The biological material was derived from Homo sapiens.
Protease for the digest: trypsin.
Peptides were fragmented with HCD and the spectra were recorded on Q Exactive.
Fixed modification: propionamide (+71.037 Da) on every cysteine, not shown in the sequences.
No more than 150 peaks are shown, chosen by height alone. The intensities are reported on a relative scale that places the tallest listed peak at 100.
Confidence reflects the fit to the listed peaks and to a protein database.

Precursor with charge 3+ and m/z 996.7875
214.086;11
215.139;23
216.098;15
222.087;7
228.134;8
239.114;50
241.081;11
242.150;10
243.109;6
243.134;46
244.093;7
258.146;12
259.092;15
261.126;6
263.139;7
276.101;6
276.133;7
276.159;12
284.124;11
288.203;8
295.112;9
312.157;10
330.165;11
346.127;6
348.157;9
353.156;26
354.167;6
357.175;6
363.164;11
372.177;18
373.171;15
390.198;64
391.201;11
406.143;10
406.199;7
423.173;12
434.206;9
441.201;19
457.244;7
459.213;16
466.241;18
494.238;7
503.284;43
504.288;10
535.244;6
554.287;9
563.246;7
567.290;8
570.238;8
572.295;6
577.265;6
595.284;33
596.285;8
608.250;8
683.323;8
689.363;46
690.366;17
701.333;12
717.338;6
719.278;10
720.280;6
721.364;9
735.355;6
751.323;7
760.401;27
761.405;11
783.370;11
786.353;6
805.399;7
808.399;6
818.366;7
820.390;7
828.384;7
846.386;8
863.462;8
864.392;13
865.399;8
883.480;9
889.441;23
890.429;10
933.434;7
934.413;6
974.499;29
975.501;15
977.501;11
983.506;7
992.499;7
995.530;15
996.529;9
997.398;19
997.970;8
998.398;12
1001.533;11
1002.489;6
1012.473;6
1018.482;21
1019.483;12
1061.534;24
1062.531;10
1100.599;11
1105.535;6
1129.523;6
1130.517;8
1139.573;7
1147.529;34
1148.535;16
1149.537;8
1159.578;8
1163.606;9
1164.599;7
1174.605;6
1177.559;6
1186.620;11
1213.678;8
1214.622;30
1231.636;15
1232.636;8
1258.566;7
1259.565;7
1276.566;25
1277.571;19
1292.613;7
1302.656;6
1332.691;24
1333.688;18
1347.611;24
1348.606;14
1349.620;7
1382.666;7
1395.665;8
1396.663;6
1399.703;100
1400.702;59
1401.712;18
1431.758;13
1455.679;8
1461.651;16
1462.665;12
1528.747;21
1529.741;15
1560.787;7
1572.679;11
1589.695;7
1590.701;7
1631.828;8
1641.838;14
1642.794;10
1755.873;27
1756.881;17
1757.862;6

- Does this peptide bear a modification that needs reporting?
  Yes, it has oxidation on M11.

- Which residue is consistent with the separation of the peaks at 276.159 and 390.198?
  The gap is 114.039, which matches asparagine (N), residue mass 114.043.

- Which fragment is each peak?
    215.14 a2
  243.13 b2
  258.15 y2-H2O
  276.16 y2
  312.16 int(ESL-H2O)
  330.17 int(ESL)
  346.13 int(EES)
  354.17 b3-H2O
  357.18 int(INE)
  372.18 b3
  373.17 y3-NH3
  390.20 y3
  391.20 y3 isotope
  406.20 int(LEY)
  423.17 int(QFM(+15.99))
  441.20 b4-H2O
  459.21 b4
  503.28 y4
  504.29 y4 isotope
  554.29 b5-H2O
  572.30 b5
  683.32 b6-H2O
  689.36 y5
  690.37 y5 isotope
  701.33 b6
  760.40 y6
  761.41 y6 isotope
  786.35 y13-H2O^2+
  846.39 b7-H2O
  864.39 b7
  865.40 b7 isotope
  889.44 y7
  977.50 b8
  1018.48 y8
  1019.48 y8 isotope
  1105.54 b9
  1129.52 y9-H2O
  1130.52 y9-NH3
  1147.53 y9
  1148.54 y9 isotope
  1149.54 y9 2nd isotope
  1258.57 y10-H2O
  1259.57 y10-NH3
  1276.57 y10
  1277.57 y10 isotope
  1347.61 y11
  1348.61 y11 isotope
  1349.62 y11 2nd isotope
  1461.65 y12
  1462.67 y12 isotope
  1572.68 y13-NH3
  1589.70 y13
  1590.70 y13 isotope

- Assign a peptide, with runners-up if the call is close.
  LEESLEYLQFM(+15.99)QNAEEEEAWINEK
Probability correct: 0.99
Not ruled out: n/a
Probably co-isolated: NTFAEVTGLSPGVTYYFK, charge 2, m/z 997.50; its peaks: b2 216.10, b3 363.16, b4 434.21, y3 457.24, b5 563.25, b8 820.39, y8 974.50, y9 1061.53, y11 1231.64, y12 1332.69, y13 1431.76, y14 1560.79, y15 1631.83